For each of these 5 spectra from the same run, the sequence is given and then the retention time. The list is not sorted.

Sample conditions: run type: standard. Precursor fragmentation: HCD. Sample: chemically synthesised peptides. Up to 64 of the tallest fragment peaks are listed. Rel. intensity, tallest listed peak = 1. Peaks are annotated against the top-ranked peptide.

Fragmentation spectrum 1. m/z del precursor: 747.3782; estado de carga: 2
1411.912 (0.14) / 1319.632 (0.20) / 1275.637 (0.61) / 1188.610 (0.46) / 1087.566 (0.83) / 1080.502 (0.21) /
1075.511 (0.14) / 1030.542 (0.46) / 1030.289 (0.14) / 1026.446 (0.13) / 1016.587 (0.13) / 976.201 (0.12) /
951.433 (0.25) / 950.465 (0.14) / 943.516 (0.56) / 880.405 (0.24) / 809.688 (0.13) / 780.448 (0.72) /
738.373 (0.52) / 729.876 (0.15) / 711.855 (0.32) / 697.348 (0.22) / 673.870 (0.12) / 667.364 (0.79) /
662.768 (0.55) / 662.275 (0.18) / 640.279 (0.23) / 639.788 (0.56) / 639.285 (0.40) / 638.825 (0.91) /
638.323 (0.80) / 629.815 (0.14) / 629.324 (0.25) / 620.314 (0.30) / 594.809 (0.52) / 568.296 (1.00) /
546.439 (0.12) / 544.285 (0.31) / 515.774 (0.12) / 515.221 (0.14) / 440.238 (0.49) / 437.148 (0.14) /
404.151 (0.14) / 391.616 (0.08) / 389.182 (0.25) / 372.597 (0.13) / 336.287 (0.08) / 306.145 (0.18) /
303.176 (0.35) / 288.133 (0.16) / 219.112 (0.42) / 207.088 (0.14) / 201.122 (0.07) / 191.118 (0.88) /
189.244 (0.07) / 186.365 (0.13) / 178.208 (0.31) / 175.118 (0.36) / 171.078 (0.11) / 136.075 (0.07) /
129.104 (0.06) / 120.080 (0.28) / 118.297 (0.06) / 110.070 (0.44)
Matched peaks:
175.12 → y1
303.18 → y2
440.24 → y3
568.30 → y4
667.36 → y5
780.45 → y6
943.52 → y7
1030.54 → y8
515.77 → y8++
1087.57 → y9
544.29 → y9++
1188.61 → y10
594.81 → y10++
1275.64 → y11
638.32 → y11++
711.86 → y12++
219.11 → b2
306.15 → b3
1319.63 → b12
629.32 → y11-H2O++
629.82 → y11-NH3++
288.13 → b3-H2O
389.18 → b4-H2O
191.12 → a2
738.37 → precursor-H2O++
110.07 → Imm-H
120.08 → Imm-F
136.08 → Imm-Y
638.83 → y11++ 13C
Hits:
* AFSTGSYLVQHQR (prob. 99%)
Eluted at 30.9 min

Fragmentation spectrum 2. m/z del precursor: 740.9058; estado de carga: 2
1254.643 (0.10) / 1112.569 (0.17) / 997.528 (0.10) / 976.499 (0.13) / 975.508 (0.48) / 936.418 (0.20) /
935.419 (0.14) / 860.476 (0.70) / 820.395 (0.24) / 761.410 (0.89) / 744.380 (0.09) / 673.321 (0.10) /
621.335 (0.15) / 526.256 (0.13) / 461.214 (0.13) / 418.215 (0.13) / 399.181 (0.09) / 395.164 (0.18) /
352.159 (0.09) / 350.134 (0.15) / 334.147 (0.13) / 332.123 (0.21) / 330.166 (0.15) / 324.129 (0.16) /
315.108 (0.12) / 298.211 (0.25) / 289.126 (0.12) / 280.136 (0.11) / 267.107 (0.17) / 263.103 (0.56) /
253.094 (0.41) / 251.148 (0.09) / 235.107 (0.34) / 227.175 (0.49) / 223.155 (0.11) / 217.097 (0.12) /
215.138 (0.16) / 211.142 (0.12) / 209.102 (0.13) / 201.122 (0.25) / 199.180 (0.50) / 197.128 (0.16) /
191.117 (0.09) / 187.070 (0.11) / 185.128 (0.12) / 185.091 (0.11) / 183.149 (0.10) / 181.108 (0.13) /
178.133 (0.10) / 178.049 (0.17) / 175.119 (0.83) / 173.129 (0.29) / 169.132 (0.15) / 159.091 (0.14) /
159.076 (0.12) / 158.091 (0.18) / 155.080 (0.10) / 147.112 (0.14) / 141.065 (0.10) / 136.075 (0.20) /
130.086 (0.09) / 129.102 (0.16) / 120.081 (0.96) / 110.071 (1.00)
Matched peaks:
175.12 → y1
418.22 → y3
761.41 → y6
860.48 → y7
975.51 → y8
1112.57 → y9
1254.64 → y11
227.18 → b2
298.21 → b3
621.34 → b6
158.09 → y1-NH3
744.38 → y6-NH3
199.18 → a2
169.13 → internal-VP-CO
181.11 → internal-AH-CO
185.13 → internal-LA
197.13 → internal-VP
209.10 → internal-AH
253.09 → internal-HD
324.13 → internal-AHD
352.16 → internal-HDV
395.16 → internal-AAHD
110.07 → Imm-H
120.08 → Imm-F
159.09 → Imm-W
Hits:
* LLAAHDVPVFGWR (prob. 99%)
Eluted at 48.1 min

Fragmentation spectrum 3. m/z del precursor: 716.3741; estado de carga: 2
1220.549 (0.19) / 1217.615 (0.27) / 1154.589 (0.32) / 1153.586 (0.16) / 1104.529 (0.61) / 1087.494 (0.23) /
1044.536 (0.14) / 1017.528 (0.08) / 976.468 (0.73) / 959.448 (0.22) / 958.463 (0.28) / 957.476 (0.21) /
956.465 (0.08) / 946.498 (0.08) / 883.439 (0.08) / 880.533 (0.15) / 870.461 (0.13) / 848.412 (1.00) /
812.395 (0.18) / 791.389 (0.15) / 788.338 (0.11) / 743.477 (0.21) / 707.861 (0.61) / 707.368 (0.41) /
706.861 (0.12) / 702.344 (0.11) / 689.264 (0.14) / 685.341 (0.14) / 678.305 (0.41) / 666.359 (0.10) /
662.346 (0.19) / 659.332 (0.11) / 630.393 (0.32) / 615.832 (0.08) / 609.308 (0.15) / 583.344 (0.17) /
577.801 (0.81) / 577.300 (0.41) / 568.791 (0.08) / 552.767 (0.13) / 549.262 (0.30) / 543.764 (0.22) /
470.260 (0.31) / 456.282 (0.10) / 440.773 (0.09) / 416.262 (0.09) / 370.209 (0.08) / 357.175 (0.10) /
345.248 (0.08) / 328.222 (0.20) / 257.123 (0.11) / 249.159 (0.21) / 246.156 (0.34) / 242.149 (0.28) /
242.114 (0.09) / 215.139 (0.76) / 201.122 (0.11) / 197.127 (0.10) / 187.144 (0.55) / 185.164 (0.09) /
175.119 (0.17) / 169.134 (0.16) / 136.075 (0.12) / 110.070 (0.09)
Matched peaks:
175.12 → y1
246.16 → y2
549.26 → y5
678.31 → y6
791.39 → y7
848.41 → y8
976.47 → y9
1104.53 → y10
552.77 → y10++
1217.62 → y11
609.31 → y11++
215.14 → b2
328.22 → b3
456.28 → b4
958.46 → y9-H2O
959.45 → y9-NH3
1087.49 → y10-NH3
543.76 → y10-H2O++
197.13 → b2-H2O
187.14 → a2
707.37 → precursor-H2O++
707.86 → precursor-NH3++
242.15 → internal-IQ
257.12 → internal-QQ
370.21 → internal-IQQ
Hits:
* TLIQQGLESTDAR (prob. 99%)
Eluted at 35.2 min

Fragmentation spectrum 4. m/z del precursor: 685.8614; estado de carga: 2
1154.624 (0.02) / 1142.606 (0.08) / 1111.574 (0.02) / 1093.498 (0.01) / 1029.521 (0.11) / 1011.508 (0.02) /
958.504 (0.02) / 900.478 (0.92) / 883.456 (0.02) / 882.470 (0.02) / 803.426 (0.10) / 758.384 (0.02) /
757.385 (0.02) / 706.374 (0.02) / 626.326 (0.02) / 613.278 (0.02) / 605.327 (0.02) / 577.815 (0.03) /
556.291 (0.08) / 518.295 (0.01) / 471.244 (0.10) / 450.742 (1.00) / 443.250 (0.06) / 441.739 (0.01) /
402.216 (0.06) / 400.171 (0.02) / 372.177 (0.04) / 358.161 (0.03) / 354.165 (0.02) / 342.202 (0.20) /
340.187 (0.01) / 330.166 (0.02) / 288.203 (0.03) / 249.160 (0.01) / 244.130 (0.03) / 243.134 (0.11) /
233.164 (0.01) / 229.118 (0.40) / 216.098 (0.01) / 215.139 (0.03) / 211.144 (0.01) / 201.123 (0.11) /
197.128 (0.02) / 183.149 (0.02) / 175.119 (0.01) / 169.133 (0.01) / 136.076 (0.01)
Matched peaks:
175.12 → y1
288.20 → y2
518.30 → y4
605.33 → y5
706.37 → y6
803.43 → y7
402.22 → y7++
900.48 → y8
450.74 → y8++
1029.52 → y9
1142.61 → y10
229.12 → b2
342.20 → b3
471.24 → b4
882.47 → y8-H2O
883.46 → y8-NH3
441.74 → y8-H2O++
1011.51 → y9-H2O
201.12 → a2
443.25 → a4
215.14 → internal-EL-CO
243.13 → internal-EL
340.19 → internal-LEP
354.17 → internal-ELE-H2O
372.18 → internal-ELE
613.28 → internal-PPTSTE
Hits:
* VELEPPTSTELR (prob. 99%)
Eluted at 36.7 min

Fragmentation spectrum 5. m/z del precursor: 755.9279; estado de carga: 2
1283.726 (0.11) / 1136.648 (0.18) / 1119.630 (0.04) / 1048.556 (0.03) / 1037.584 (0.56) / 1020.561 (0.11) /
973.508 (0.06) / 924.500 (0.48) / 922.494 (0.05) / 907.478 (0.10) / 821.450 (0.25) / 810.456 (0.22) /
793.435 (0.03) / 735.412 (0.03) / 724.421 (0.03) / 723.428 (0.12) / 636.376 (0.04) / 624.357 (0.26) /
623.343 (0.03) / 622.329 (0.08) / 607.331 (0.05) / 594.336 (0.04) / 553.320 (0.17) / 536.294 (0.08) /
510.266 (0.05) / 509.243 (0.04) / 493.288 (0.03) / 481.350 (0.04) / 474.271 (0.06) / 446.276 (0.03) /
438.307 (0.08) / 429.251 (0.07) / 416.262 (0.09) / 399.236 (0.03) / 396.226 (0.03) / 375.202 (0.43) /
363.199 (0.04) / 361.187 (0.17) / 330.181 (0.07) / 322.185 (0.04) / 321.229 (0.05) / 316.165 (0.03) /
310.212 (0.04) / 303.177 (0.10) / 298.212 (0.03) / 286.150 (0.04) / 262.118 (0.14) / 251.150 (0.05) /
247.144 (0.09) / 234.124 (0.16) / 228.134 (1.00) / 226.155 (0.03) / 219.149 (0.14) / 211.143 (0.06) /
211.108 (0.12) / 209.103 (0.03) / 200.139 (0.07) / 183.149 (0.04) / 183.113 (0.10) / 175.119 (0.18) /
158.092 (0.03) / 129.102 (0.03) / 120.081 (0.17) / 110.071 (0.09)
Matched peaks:
175.12 → y1
303.18 → y2
416.26 → y3
553.32 → y4
624.36 → y5
723.43 → y6
810.46 → y7
924.50 → y8
1037.58 → y9
1136.65 → y10
1283.73 → y11
228.13 → b2
375.20 → b3
474.27 → b4
158.09 → y1-NH3
286.15 → y2-NH3
399.24 → y3-NH3
536.29 → y4-NH3
607.33 → y5-NH3
793.44 → y7-NH3
907.48 → y8-NH3
1020.56 → y9-NH3
1119.63 → y10-NH3
211.11 → b2-NH3
200.14 → a2
446.28 → a4
209.10 → internal-AH
219.15 → internal-FV-CO
234.12 → internal-NF-CO
247.14 → internal-FV
251.15 → internal-HL
262.12 → internal-NF
322.19 → internal-AHL
361.19 → internal-NFV
110.07 → Imm-H
120.08 → Imm-F
Hits:
* INFVLNSVAHLQR (prob. 99%)
Eluted at 45.8 min